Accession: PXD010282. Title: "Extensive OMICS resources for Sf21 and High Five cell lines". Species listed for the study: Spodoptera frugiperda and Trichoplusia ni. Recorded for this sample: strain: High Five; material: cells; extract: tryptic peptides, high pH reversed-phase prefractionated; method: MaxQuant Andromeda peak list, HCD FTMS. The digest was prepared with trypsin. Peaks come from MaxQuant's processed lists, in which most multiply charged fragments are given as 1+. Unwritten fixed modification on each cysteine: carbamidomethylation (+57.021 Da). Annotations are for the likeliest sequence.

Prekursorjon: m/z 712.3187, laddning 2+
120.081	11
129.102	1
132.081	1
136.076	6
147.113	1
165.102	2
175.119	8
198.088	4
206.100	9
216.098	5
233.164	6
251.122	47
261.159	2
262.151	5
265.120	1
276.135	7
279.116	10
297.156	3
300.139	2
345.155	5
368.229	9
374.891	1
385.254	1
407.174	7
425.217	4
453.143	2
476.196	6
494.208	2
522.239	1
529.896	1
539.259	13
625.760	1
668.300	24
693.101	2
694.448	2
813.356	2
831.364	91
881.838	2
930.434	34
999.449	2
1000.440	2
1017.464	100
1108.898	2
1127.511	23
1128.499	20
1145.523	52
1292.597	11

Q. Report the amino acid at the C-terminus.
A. Arginine (R).

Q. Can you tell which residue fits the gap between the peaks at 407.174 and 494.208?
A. The difference is 87.034, which corresponds to serine (S), residue mass 87.032.

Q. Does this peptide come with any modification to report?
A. None to report.

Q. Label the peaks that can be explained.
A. 120.081 -> immonium F | 136.076 -> immonium Y | 175.119 -> y1 | 198.088 -> int QS-H2O | 216.098 -> int QS | 251.122 -> a2 | 262.151 -> y2 | 276.135 -> int FQ | 279.116 -> b2 | 407.174 -> b3 | 425.217 -> y3 | 476.196 -> b4-H2O | 494.208 -> b4 | 539.259 -> y4 | 668.300 -> y5 | 813.356 -> y6-H2O | 831.364 -> y6 | 930.434 -> y7 | 999.449 -> y8-H2O | 1000.440 -> y8-NH3 | 1017.464 -> y8 | 1127.511 -> y9-H2O | 1128.499 -> y9-NH3 | 1145.523 -> y9 | 1292.597 -> y10

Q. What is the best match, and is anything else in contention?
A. MFQSVYENYSR (confidence 99%)

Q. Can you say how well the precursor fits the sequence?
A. A theoretical m/z of 712.3192 puts the error at -0.7 ppm.